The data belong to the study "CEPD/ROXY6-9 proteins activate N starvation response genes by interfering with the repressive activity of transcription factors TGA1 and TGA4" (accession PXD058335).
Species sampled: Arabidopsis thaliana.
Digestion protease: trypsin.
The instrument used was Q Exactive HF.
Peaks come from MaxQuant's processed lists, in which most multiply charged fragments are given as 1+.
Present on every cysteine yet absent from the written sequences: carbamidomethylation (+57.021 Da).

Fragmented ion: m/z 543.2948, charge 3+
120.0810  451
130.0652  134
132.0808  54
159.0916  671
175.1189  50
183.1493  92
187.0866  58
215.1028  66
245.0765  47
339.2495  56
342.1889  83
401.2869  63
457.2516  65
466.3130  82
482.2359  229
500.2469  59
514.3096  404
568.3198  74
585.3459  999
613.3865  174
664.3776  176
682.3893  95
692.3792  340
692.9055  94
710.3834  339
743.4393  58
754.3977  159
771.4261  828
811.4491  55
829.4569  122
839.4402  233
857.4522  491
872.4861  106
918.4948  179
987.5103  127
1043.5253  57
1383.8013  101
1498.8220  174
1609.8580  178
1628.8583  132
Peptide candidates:
1) EDVRPIFWANRPK - almost certain, 99%
Modifications: none
Formula: C75H114N22O19
Calculated mass: 1626.8631 Da
Precursor neutral mass: 1626.863 Da
Explained peaks: [(120.0810, "imm. F"), (159.0916, "imm. W"), (215.1028, "internal DV"), (245.0765, "b(2)"), (342.1889, "internal ANR"), (466.3130, "internal VRPI"), (482.2359, "b(4)-H2O"), (500.2469, "b(4)"), (514.3096, "y(4)"), (568.3198, "y(5)-NH3"), (585.3459, "y(5)"), (682.3893, "a(6)"), (692.3792, "b(6)-H2O"), (710.3834, "b(6)"), (754.3977, "y(6)-NH3"), (771.4261, "y(6)"), (829.4569, "a(7)"), (839.4402, "b(7)-H2O"), (857.4522, "b(7)"), (918.4948, "y(7)"), (1043.5253, "b(8)"), (1383.8013, "y(11)"), (1498.8220, "y(12)")]